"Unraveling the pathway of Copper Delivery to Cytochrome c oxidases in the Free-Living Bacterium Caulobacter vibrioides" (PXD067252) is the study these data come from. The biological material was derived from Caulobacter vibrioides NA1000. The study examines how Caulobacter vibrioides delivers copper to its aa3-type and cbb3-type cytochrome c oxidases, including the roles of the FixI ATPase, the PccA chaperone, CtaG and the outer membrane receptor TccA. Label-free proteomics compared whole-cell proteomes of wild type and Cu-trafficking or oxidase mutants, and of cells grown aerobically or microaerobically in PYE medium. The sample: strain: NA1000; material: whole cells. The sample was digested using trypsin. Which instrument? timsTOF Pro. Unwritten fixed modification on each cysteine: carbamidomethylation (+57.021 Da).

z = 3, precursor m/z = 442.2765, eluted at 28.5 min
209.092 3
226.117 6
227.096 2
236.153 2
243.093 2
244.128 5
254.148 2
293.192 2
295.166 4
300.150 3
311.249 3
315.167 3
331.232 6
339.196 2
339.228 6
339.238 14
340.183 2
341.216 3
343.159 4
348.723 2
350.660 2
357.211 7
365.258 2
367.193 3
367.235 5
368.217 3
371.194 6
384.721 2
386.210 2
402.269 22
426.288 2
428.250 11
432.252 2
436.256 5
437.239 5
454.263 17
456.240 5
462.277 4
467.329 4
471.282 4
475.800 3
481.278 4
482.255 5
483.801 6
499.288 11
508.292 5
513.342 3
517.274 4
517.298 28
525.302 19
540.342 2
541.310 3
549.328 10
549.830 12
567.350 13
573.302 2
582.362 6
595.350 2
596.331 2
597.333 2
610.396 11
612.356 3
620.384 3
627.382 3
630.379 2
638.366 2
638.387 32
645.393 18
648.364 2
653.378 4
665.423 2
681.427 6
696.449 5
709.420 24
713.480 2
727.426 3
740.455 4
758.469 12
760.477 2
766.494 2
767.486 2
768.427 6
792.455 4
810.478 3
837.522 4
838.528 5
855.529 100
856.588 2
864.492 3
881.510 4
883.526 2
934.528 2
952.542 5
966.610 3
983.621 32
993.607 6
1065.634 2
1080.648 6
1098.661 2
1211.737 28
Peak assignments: 244.128 (DK internal) | 315.167 (KDA internal) | 331.232 (y3) | 339.238 (KPL internal) | 357.211 (LDK internal) | 371.194 (DALA internal) | 402.269 (y4) | 428.250 (LKDA internal) | 454.263 (LDKP internal) | 462.277 (b8++) | 483.801 (y9-NH3++) | 499.288 (y5-H2O) | 517.298 (y5) | 525.302 (PLKDA internal) | 541.310 (y10-NH3++) | 549.830 (y10++) | 567.350 (b5) | 627.382 (y6-H2O) | 638.387 (PLKDAL internal) | 645.393 (y6) | 740.455 (y7-H2O) | 758.469 (y7) | 837.522 (y8-H2O) | 855.529 (y8) | 966.610 (y9-NH3) | 983.621 (y9) | 1080.648 (y10-H2O) | 1098.661 (y10) | 1211.737 (y11)
Putative IDs: {"LLDKPLKDALAK": "99%"}
Modified residues: none
Formula: C61H109N15O17
Precursor error: -3.7 ppm
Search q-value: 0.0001
Source protein: Glycine--tRNA ligase beta subunit (glyS, A0A0H3C804)
Location: 624-635
Species: Caulobacter vibrioides
Neutral mass: 1323.808 Da